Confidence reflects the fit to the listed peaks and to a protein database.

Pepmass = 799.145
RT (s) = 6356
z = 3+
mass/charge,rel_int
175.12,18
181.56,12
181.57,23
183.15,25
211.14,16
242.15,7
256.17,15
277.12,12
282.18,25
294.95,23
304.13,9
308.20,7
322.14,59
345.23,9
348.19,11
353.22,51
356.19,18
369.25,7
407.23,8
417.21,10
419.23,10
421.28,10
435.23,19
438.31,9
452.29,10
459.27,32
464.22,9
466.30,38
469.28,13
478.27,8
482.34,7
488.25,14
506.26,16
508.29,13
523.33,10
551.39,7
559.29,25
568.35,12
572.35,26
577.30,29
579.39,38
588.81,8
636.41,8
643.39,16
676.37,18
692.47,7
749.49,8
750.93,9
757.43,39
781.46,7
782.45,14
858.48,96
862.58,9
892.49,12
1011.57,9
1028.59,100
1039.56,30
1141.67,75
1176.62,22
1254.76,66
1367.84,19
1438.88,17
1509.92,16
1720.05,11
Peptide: SAYLAAVPIAAILIK[+42.0106]TNALNK[+42.0106]R
Match confidence: moderate, 70%
Alternative assignments: SAYLAAVPLAAILIK[+42.0106]TNALNK[+42.0106]R - very low, 20%
Marked peaks for the leading candidate:
* 1028.59 = b11
* 858.48 = y7
* 1141.67 = b12
* 1254.76 = b13
* 322.14 = b3
* 353.22 = PIAA internal
* 757.43 = y6
* 466.30 = PIAAI internal
* 579.39 = PIAAIL internal
* 459.27 = y3
* 577.30 = b6
* 572.35 = y4
* 559.29 = b6-H2O
* 282.18 = PIA internal
* 183.15 = PI-CO internal
* 1367.84 = b14
* 435.23 = b4
* 676.37 = b7
* 175.12 = y1
* 1438.88 = y12
* 506.26 = b5
* 643.39 = y5
* 211.14 = PI internal
* 1509.92 = y13
* 256.17 = LAA internal
* 488.25 = b5-H2O
* 469.28 = ALNK[+42.0106] internal
* 348.19 = AYL internal
* 1720.05 = y15
* 417.21 = b4-H2O
* 419.23 = AYLA internal
* 345.23 = y2
* 1011.57 = y8-NH3
* 304.13 = b3-H2O
* 407.23 = a4
* 478.27 = a5
* 242.15 = AAV internal
* 369.25 = IAAI internal

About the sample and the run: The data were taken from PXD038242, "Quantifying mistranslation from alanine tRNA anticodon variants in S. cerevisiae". The sample originates from Saccharomyces cerevisiae. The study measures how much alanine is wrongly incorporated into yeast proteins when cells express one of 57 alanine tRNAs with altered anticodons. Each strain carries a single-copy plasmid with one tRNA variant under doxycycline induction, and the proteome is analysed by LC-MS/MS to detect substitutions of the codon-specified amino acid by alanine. Conditions of this sample: material: cells; medium: medium lacking leucine and uracil. Protease: trypsin. Mass spectrometer: Orbitrap Eclipse. Fragmentation method: HCD.